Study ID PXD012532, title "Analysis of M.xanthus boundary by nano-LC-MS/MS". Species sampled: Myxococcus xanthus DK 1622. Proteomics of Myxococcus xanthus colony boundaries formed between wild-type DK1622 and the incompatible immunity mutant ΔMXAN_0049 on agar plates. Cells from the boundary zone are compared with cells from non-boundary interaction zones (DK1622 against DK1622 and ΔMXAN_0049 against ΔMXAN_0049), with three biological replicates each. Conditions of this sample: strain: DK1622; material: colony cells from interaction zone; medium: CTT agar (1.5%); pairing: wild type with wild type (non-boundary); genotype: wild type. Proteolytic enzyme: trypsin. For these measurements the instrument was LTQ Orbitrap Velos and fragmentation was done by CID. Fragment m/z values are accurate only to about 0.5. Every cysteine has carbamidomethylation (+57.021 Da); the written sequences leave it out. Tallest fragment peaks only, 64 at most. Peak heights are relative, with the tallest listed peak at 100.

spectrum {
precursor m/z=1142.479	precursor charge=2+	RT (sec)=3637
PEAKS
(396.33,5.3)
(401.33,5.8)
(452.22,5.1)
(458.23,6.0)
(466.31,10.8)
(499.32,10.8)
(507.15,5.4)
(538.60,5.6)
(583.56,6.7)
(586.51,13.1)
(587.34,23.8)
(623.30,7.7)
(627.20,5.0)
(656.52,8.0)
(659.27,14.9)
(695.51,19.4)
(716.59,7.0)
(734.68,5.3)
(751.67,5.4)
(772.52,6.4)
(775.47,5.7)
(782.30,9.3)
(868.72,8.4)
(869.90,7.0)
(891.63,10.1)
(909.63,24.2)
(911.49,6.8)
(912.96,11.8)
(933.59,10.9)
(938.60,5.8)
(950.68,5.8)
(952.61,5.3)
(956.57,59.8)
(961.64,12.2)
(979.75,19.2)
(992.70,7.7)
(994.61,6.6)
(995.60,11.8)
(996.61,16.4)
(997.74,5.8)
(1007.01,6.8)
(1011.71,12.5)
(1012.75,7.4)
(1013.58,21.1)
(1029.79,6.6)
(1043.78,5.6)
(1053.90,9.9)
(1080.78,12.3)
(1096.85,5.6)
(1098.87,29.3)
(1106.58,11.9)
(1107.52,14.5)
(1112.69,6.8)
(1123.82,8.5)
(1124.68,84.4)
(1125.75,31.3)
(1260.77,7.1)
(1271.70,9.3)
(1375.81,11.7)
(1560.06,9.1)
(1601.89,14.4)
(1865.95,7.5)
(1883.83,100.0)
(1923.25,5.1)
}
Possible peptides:
1) SLAEPGQGTATSCDPSSFESQQ, probability 40%
Neutral mass: 2282.943 Da
Fragment annotation: 401.33 b4, 891.63 y8-H2O, 909.63 y8, 995.60 b11-H2O, 996.61 b11-NH3, 997.74 b11-NH3 isotope, 1013.58 b11, 1260.77 b13, 1271.70 y11, 1375.81 b14, 1560.06 b16, 1601.89 y15, 1865.95 y18-H2O, 1883.83 y18